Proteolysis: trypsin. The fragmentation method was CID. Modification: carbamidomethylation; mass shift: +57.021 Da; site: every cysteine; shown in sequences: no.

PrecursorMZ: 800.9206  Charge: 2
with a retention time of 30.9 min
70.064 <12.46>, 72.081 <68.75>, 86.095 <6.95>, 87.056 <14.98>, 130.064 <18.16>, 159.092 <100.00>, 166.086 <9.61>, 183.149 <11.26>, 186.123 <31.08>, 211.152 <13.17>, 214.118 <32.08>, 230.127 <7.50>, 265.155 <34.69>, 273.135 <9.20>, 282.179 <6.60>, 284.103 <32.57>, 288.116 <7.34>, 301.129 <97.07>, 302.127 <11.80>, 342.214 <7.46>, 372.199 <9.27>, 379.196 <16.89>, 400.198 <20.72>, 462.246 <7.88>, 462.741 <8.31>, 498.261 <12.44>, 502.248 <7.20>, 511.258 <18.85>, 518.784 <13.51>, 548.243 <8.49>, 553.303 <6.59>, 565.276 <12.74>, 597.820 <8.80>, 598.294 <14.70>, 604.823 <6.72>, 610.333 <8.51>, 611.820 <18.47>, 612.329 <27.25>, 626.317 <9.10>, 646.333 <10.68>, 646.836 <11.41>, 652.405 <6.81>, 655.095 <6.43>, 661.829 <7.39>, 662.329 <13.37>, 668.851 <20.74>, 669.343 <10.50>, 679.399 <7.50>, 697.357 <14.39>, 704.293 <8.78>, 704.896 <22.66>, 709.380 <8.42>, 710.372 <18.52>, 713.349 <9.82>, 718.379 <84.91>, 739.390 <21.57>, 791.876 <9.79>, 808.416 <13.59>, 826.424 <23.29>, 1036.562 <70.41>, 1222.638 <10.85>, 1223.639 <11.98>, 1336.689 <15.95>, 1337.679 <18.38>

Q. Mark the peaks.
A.
* 166.086 = y1
* 265.155 = y2
* 379.196 = y3
* 565.276 = y4
* 282.179 = b3
* 498.261 = b5
* 739.390 = b7
* 826.424 = b8
* 1036.562 = b10
* 1222.638 = b11
* 1336.689 = b12
* 548.243 = y4-NH3
* 808.416 = b8-H2O
* 183.149 = a2
* 288.116 = int. ASE
* 400.198 = int. WNV
* 610.333 = int. PIWNV
* 70.064 = imm P
* 72.081 = imm V
* 86.095 = imm L/I
* 87.056 = imm N
* 159.092 = imm W
* 1223.639 = b11 iso1

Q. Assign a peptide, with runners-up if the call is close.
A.
1. IPASELQSPIWNVF | confident

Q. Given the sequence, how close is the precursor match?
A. We calculate m/z 800.9221, so the error is -1.9 ppm.

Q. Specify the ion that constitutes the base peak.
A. Assignment for m/z 159.092: imm W, i.e. the immonium ion of tryptophan.

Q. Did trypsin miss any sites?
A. Count: 0.